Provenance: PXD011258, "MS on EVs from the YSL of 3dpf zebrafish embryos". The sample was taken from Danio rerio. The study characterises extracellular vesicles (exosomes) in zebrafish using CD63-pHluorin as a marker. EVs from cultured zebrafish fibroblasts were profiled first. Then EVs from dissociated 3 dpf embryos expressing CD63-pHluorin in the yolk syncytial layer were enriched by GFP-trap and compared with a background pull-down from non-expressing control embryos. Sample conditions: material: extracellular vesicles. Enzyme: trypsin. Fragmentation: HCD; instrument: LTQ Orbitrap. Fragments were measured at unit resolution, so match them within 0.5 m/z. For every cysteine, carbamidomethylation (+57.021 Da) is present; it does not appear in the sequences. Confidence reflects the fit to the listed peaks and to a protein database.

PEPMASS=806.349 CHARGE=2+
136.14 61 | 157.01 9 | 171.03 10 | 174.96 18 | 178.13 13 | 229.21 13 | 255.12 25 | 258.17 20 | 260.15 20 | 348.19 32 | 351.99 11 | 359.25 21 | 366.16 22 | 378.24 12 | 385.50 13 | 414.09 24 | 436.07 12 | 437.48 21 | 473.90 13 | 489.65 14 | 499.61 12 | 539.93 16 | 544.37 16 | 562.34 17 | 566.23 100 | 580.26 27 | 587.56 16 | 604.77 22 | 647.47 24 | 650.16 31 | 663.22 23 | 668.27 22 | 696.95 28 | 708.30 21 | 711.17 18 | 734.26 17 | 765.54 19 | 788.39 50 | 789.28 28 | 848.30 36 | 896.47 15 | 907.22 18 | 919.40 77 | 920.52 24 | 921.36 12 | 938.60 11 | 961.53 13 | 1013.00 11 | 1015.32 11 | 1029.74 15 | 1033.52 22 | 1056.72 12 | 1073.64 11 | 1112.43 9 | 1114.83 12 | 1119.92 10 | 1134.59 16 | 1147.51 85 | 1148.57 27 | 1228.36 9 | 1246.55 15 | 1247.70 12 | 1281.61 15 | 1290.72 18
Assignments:
m/z 663.22: y5
m/z 734.26: y6 +A
m/z 848.30: y7 +N
m/z 919.40: y8 +A
m/z 1147.51: y10 +DI
m/z 1246.55: y11 +V
m/z 366.16: b3 +DSY
m/z 580.26: b5 +VD
m/z 255.12: y2-NH3
m/z 348.19: b3-H2O
m/z 136.14: Y immonium
m/z 920.52: y8 M+1
m/z 1148.57: y10 M+1
m/z 1247.70: y11 M+1
Assignment: DSYVDIANACCAPR
Estimated confidence: near certain, 99%
Elemental formula: C65H102N20O24S2
Theoretical neutral mass: 1610.6817 Da
Explained intensity: 34%
Cleavages seen: 7 of 13
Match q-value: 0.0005
From protein: Vesicular inhibitory amino acid transporter (slc32a1, A1L1T3)
Residues: 189-202
Taxon: Danio rerio
Precursor neutral mass: 1610.683 Da
Stretches of unproven order: D1-Y3, C10-R14